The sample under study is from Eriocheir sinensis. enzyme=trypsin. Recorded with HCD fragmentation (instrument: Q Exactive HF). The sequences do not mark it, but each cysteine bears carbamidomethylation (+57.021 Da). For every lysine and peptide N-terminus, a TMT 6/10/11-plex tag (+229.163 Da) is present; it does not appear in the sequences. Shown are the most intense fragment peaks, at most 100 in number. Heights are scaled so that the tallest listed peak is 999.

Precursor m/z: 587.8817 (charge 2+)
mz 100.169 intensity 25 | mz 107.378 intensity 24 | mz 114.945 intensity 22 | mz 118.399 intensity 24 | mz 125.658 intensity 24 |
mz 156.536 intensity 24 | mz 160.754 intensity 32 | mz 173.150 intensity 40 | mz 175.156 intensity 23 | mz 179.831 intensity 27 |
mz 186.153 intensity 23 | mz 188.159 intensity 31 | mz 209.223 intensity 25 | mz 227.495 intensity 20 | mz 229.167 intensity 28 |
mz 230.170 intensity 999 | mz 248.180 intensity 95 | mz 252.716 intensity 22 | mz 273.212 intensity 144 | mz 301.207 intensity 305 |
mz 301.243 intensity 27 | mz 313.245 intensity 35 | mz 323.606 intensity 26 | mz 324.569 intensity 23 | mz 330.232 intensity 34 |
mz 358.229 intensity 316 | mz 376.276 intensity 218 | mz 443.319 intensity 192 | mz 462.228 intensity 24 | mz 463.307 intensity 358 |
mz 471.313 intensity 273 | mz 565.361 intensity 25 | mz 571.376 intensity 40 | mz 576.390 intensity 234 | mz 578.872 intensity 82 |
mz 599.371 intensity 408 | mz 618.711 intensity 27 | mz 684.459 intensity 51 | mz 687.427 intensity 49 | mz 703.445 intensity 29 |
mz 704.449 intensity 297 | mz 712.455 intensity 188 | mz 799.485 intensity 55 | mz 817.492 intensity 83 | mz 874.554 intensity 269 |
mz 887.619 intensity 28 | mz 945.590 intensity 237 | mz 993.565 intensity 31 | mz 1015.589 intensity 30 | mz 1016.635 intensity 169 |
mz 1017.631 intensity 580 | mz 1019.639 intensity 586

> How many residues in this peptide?
7 amino acid residues.

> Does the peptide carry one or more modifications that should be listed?
Modifications to report: none.

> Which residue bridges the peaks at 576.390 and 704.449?
The gap equals 128.059 and corresponds to glutamine (Q), which has a residue mass of 128.059.

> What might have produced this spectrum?
AGIQLSK
Assignment confidence: good, 95%
Other possibilities: none found

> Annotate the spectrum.
230.170 intact tag, 273.212 a1, 301.207 b1, 330.232 a2, 358.229 b2, 376.276 y1, 443.319 a3, 463.307 y2, 471.313 b3, 571.376 a4, 576.390 y3, 578.872 prec-18^2+, 599.371 b4, 684.459 a5, 687.427 y4-17, 704.449 y4, 712.455 b5, 799.485 b6, 874.554 y6

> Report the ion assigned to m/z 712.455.
Assignment for m/z 712.455: b5, i.e. the first 5 residues (AGIQL), charge 1+.

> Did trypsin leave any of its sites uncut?
None present.

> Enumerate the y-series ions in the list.
y1, y2, y3, y4 and y6.